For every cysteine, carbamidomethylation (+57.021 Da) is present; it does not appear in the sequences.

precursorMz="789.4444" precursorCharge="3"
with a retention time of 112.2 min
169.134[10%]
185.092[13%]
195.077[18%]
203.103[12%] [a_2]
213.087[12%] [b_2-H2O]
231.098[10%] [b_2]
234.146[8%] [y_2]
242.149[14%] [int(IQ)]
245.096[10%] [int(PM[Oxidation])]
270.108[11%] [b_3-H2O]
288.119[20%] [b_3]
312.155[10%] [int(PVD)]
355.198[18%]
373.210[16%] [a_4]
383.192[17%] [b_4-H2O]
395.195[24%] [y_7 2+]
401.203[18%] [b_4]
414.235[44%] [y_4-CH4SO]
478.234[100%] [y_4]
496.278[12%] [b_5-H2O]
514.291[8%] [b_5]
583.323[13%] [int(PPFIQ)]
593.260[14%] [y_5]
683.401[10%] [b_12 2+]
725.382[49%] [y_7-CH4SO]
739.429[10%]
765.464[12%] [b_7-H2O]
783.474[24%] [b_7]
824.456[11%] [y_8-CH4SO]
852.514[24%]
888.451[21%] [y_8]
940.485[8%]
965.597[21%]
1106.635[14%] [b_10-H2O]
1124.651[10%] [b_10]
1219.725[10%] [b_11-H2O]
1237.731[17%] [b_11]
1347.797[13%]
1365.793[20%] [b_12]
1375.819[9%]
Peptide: ETGLIIRPPFIQIVPVDPM[Oxidation]SK (very high, 99%)
Modified residues: oxidation on M19
Calculated mass: 2365.3079 Da
Precursor error: +1.4 ppm
Matched intensity: 80%
Measured neutral mass: 2365.311 Da
Residues the ladder does not order: E1-T2, I6-R7, P8-F10, P15-V16, P18-M19, S20-K21

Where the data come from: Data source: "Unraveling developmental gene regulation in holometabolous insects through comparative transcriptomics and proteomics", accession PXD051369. The biological source of the sample is Bombyx mori. Sample conditions: material: whole animal; time: egg, freshly laid (white); stage: egg. Proteins were cut into peptides with trypsin. Fragmentation: HCD; instrument: Orbitrap Exploris 480.